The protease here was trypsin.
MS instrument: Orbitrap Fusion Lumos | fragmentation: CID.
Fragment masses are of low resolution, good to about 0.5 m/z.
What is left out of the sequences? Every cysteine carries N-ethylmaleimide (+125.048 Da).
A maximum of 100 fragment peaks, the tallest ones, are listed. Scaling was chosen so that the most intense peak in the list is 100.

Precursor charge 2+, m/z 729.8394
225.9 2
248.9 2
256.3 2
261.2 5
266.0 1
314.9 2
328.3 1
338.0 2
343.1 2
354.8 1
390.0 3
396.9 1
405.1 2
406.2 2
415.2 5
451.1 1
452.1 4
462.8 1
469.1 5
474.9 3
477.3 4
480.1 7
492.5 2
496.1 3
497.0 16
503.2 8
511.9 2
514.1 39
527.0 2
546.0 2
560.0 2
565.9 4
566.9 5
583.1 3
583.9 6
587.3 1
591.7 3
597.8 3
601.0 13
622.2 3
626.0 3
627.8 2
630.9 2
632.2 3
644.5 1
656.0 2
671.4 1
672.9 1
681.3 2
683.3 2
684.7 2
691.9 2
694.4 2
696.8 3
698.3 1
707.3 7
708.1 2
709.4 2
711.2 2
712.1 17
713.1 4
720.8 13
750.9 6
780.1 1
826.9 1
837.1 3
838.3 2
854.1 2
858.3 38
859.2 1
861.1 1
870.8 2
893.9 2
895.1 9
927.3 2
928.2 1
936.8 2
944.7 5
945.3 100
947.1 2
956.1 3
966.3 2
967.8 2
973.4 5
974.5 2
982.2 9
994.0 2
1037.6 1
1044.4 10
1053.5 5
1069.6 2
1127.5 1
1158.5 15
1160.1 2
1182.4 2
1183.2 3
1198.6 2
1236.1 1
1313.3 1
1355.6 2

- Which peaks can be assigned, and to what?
  261.2: y(2); 390.0: y(3); 503.2: y(4); 632.2: y(5); 858.3: y(7); 945.3: y(8); 1044.4: y(9); 1158.5: y(10); 514.1: b(5); 601.0: b(6); 496.1: b(5)-H2O; 497.0: b(5)-NH3; 583.1: b(6)-H2O; 720.8: parent-H2O²⁺; 859.2: y(7)+i

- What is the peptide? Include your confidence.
  NGENVSPEEIENK (99%)

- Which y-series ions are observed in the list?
  y2, y3, y4, y5, y7, y8, y9 and y10.

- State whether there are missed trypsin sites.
  None were missed.

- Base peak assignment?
  Assignment for m/z 945.3: y(8), i.e. the last 8 residues (SPEEIENK), charge 1+.